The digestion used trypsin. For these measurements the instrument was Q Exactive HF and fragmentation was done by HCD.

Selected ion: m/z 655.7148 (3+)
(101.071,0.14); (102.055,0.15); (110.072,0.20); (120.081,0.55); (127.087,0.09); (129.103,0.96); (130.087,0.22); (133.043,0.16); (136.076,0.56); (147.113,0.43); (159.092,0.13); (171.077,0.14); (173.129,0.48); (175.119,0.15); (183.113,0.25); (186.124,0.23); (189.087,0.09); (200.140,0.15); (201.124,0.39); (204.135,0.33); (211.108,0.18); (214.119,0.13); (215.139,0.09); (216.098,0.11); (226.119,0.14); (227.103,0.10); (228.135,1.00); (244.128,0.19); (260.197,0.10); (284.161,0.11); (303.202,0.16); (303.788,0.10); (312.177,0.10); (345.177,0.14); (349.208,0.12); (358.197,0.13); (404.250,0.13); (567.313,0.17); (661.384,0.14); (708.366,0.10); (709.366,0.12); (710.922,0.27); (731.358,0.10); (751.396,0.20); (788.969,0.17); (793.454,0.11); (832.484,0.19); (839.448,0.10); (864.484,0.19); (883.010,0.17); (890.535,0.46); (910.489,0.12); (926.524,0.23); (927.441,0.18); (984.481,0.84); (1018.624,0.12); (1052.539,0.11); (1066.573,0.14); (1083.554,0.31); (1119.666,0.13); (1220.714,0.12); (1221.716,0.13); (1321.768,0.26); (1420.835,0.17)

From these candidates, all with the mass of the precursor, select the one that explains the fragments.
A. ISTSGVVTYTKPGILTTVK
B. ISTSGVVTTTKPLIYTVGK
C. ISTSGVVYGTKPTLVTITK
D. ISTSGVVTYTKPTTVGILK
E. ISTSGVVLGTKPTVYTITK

Candidate B, ISTSGVVTTTKPLIYTVGK. Compare the matched b and y ions: 11 for A, 19 for B, 10 for C, 12 for D and 10 for E.

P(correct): 99%
Peak labels: 147.113 (y1), 204.135 (y2), 303.202 (y3), 404.250 (y4), 567.313 (y5), 284.161 (y5^2), 890.535 (y8), 1018.624 (y9), 1119.666 (y10), 1220.714 (y11), 1321.768 (y12), 661.384 (y12^2), 1420.835 (y13), 710.922 (y13^2), 788.969 (y15^2), 832.484 (y16^2), 883.010 (y17^2), 926.524 (y18^2), 201.124 (b2), 129.103 (y1-H2O), 130.087 (y1-NH3), 186.124 (y2-H2O), 183.113 (b2-H2O), 173.129 (a2), 226.119 (internal SGV-H2O), 244.128 (internal SGV), 345.177 (internal TSGV), 136.076 (imm Y), 1221.716 (y11 isotope)